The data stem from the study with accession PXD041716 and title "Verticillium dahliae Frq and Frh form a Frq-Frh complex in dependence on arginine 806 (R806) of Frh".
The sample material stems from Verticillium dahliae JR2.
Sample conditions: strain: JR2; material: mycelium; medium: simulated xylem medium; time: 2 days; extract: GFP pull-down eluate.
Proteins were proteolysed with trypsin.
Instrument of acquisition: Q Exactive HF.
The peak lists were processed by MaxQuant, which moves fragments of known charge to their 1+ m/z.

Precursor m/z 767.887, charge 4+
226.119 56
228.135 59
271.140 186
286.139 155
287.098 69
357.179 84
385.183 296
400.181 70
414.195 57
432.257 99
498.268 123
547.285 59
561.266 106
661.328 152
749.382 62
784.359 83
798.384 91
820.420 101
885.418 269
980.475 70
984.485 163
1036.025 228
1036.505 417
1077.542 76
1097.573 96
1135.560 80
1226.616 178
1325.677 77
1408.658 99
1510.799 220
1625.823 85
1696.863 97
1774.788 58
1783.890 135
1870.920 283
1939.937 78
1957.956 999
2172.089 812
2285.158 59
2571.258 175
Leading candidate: (+57.02)-VNNLGDNITISSSADGKVEIVSHNDLSGR
Estimated confidence: likely
Precursor neutral mass: 3067.519 Da
Fragment ions: 432.257 [y4], 547.285 [y5 +D], 661.328 [y6 +N], 798.384 [y7 +H], 885.418 [y8 +S], 984.485 [y9 +V], 1097.573 [y10 +I], 1226.616 [y11 +E], 1325.677 [y12 +V], 1510.799 [y14 +GK], 1625.823 [y15 +D], 1696.863 [y16 +A], 1783.890 [y17 +S], 1870.920 [y18 +S], 1957.956 [y19 +S], 1036.025 [y20^2+ +I], 2172.089 [y21 +T], 2285.158 [y22 +I], 2571.258 [y25 +GDN], 271.140 [b2 +(+57.02)-VN], 385.183 [b3 +N], 498.268 [b4 +L], 784.359 [b7 +GDN], 1939.937 [y19-18], 1077.542 [y21-18^2+], 980.475 [b9-18], 228.135 [int. NL], 286.139 [int. LGD], 287.098 [int. GDN], 400.181 [int. NLGD]